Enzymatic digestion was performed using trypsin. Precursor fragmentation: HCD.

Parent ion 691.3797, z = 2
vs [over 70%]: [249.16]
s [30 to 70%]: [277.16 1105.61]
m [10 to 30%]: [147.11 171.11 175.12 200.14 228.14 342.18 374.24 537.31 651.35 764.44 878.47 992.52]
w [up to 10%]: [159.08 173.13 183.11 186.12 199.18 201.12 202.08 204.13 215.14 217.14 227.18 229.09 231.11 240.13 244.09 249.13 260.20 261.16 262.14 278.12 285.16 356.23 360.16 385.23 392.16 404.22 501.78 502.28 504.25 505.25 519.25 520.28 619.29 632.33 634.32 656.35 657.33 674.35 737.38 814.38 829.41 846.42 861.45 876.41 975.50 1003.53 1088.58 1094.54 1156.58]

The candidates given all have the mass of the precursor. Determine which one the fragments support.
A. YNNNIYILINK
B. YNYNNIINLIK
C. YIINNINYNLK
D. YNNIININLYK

Candidate C, YIINNINYNLK.

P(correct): 99%
Fragment matches: 147.11 -> y1, 199.18 -> II-CO internal, 200.14 -> IN-CO internal, 227.18 -> II internal, 228.14 -> IN internal, 229.09 -> NN internal, 249.16 -> a2, 260.20 -> y2, 277.16 -> b2, 278.12 -> NY internal, 342.18 -> INN internal, 356.23 -> y3-H2O, 374.24 -> y3, 392.16 -> NYN internal, 520.28 -> y4-NH3, 537.31 -> y4, 634.32 -> y5-NH3, 651.35 -> y5, 764.44 -> y6, 861.45 -> y7-NH3, 878.47 -> y7, 975.50 -> y8-NH3, 992.52 -> y8, 1088.58 -> y9-NH3, 1105.61 -> y9